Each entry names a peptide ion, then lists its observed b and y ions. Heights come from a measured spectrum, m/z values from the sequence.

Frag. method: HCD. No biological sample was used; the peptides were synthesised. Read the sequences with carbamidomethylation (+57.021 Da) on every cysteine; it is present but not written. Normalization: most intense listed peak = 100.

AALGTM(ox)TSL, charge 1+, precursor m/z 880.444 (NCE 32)
143.081 9 <b2>
219.134 18 <y2>
256.166 28 <b3>
313.187 29 <b4>
320.182 26 <y3>
414.235 59 <b5>
467.217 100 <y4>
561.270 69 <b6>
568.265 40 <y5>
625.286 25 <y6>
662.318 34 <b7>
738.370 84 <y7>
749.350 18 <b8>
809.407 18 <y8>

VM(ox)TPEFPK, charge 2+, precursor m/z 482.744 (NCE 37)
147.113 27 <y1>
244.166 100 <y2>
247.111 30 <b2>
309.168 13 <y5^2+>
348.159 6 <b3>
391.234 41 <y3>
520.277 9 <y4>
617.329 47 <y5>
718.377 24 <y6>
865.412 9 <y7>

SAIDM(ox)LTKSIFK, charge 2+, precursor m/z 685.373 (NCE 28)
147.113 43 <y1>
159.076 22 <b2>
272.160 16 <b3>
294.181 77 <y2>
387.187 16 <b4>
407.265 8 <y3>
438.728 3 <b8^2+>
482.244 7 <b9^2+>
492.283 24 <y8^2+>
494.297 30 <y4>
534.223 12 <b5>
549.797 58 <y9^2+>
606.339 100 <y10^2+>
622.392 18 <y5>
641.857 18 <y11^2+>
647.307 10 <b6>
723.440 39 <y6>
748.355 10 <b7>
836.524 29 <y7>
876.450 8 <b8>
963.482 15 <b9>
983.559 19 <y8>
1076.566 31 <b10>
1098.586 54 <y9>
1211.670 8 <y10>
1223.634 18 <b11>

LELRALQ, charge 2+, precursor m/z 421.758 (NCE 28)
147.076 23 <y1>
243.134 22 <b2>
260.160 2 <y2>
365.216 2 <y6^2+>
487.299 10 <y4>
512.319 4 <b4>
583.356 21 <b5>
600.383 100 <y5>
696.440 25 <b6>
729.425 66 <y6>

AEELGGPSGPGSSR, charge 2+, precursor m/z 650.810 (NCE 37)
175.119 5 <y1>
201.087 72 <b2>
262.151 5 <y2>
330.130 36 <b3>
349.183 2 <y3>
372.685 9 <y8^2+>
401.196 3 <y9^2+>
406.204 2 <y4>
443.214 3 <b4>
500.235 1 <b5>
503.257 17 <y5>
560.279 20 <y6>
647.311 10 <y7>
744.363 39 <y8>
801.385 36 <y9>
858.406 100 <y10>
971.490 21 <y11>
1100.533 9 <y12>

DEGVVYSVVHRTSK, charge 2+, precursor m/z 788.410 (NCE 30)
147.113 8 <y1>
234.145 4 <y2>
245.077 22 <b2>
302.098 78 <b3>
335.193 6 <y3>
401.167 74 <b4>
457.264 5 <y8^2+>
491.294 22 <y4>
500.235 20 <b5>
538.796 19 <y9^2+>
588.330 28 <y10^2+>
621.317 4 <b11^2+>
628.353 32 <y5>
637.864 6 <y11^2+>
666.375 21 <y12^2+>
715.357 11 <b13^2+>
727.421 37 <y6>
730.896 22 <y13^2+>
750.330 5 <b7>
826.489 24 <y7>
849.399 5 <b8>
913.521 65 <y8>
948.467 9 <b9>
1076.585 100 <y9>
1085.526 3 <b10>
1175.653 66 <y10>
1241.627 3 <b11>
1331.743 5 <y12>